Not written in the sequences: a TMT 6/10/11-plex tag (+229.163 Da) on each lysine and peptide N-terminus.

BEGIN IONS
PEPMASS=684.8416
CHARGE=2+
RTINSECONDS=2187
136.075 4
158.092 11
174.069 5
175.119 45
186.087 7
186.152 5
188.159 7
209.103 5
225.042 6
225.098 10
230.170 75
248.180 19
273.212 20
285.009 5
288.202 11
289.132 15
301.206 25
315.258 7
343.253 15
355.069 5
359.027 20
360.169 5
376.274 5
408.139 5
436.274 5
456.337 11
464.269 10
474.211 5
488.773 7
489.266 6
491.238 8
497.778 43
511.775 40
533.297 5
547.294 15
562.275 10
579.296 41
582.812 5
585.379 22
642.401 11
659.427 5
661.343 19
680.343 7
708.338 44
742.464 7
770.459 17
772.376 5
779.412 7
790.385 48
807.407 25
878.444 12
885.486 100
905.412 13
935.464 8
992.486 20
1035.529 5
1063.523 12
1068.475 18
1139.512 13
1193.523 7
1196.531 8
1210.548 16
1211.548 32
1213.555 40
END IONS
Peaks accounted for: y1 = 175.12 | y5 = 491.24 | y6 = 562.28 | y7 = 661.34 | y8 = 790.39 | y9 = 905.41 | y10 = 1068.48 | b1 = 301.21 | b2 = 464.27 | b3 = 579.30 | b4 = 708.34 | b5 = 807.41 | b6 = 878.44 | b7 = 935.46 | b8 = 992.49 | b9 = 1063.52 | y1-NH3 = 158.09 | y2-NH3 = 289.13 | y3-NH3 = 360.17 | y5-NH3 = 474.21 | y8-H2O = 772.38 | a1 = 273.21 | a2 = 436.27 | a4 = 680.34 | a5 = 779.41 | a9 = 1035.53 | int. AGG = 186.09 | int. YDE = 408.14 | Imm-Y = 136.08 | tag ion = 230.17
Peptide call: AYDEVAGGAMR [0.99]
PTMs: only the fixed ones
Mass error: -1.5 ppm
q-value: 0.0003
Measured neutral mass: 1367.669 Da
Order taken from the database: none

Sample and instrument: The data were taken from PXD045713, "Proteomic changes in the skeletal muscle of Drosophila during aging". The sample comes from Drosophila melanogaster. Sample conditions: run type: fraction series; strain: w1118; material: thorax (skeletal muscle), male; mixed conditions: age 1 week and 8 weeks; fraction: 4. The digest was prepared with trypsin. Note that the data were acquired on Orbitrap Fusion with HCD fragmentation.